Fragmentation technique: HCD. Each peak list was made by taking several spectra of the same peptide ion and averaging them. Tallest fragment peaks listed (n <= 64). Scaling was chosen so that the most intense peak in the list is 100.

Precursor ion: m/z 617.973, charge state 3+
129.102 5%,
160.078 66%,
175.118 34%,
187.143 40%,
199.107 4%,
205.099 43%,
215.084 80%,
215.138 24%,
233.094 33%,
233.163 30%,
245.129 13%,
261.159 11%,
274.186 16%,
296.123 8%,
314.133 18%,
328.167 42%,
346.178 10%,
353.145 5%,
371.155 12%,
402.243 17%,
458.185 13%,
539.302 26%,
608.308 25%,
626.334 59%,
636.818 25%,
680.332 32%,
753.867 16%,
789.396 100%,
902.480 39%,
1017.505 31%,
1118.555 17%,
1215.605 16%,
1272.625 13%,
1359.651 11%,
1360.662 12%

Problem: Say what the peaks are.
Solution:
mz,ion
175.118,y1
274.186,y2
402.243,y3
539.302,y4
626.334,y5
789.396,y6
902.480,y7
1017.505,y8
1118.555,y9
1215.605,y10
608.308,y10 2+
1272.625,y11
636.818,y11 2+
1359.651,y12
680.332,y12 2+
753.867,y13 2+
233.094,b2
346.178,b3
215.084,b2-H2O
328.167,b3-H2O
205.099,a2
187.143,int. TL-CO
199.107,int. PT
215.138,int. TL
233.163,int. LF-CO
261.159,int. LF
296.123,int. PTD-H2O
314.133,int. PTD
371.155,int. GPTD
1360.662,y12 13C

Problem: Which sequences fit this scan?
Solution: MTLFSGPTDIYSHQVR
Reliability: secure
Other contenders: nothing close

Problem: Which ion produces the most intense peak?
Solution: The ion observed at m/z 789.396 is y6. It represents the last 6 residues (YSHQVR), charge 1+.

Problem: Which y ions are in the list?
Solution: y1, y2, y3, y4, y5, y6, y7, y8, y9, y10, y11, y12 and y13.

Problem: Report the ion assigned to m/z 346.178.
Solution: The ion observed at m/z 346.178 is b3. It represents the first 3 residues (MTL), charge 1+.

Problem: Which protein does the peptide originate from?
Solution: Stringent starvation protein A (sspA, P0ACA3), residues 11 to 26.